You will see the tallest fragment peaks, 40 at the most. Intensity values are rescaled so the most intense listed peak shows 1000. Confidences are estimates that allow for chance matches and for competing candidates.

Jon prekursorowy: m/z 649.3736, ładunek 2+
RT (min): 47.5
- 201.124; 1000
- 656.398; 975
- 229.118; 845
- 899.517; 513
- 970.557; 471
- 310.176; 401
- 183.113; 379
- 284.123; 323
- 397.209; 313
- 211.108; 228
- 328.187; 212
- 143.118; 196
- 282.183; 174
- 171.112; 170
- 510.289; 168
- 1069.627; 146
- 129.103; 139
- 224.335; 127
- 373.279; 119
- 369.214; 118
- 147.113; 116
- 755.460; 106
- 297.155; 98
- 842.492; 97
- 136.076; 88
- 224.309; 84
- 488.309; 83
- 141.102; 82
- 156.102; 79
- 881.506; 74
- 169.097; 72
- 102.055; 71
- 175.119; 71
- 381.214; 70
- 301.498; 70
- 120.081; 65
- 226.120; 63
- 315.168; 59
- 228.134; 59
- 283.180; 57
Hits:
- EVVAGSVPADLLK: 99%
Modifications: none | Molecular formula: C58H100N14O19 | Monoisotopic mass: 1296.7289 Da | Precursor mass error: +2.9 ppm | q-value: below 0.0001 | Organism: Streptomyces peucetius | Neutral mass: 1296.733 Da | Residues the ladder does not order: E1-V2, P8-A9
Fragment annotation: a1+ = 102.055, y1-H2O+ = 129.103, internal PA-CO = 141.102, internal VA-CO = 143.118, y1+ = 147.113, internal PA = 169.097, internal VA = 171.112, a2+ = 201.124, b2-H2O+ = 211.108, internal VAG = 228.134, b2+ = 229.118, internal PAD = 284.123, b3-H2O+ = 310.176, internal VAGS = 315.168, b3+ = 328.187, y3+ = 373.279, b4-H2O+ = 381.214, internal PADL = 397.209, y4+ = 488.309, internal PADLL = 510.289, y6+ = 656.398, y7+ = 755.460, y8+ = 842.492, y9-H2O+ = 881.506, y9+ = 899.517, y10+ = 970.557, y11+ = 1069.627

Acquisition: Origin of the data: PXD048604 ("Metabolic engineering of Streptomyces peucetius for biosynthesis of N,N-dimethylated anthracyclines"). Organism: Streptomyces peucetius subsp. caesius. Proteolysis was carried out with trypsin. Tandem mass spectra were obtained on Q Exactive HF by means of HCD fragmentation.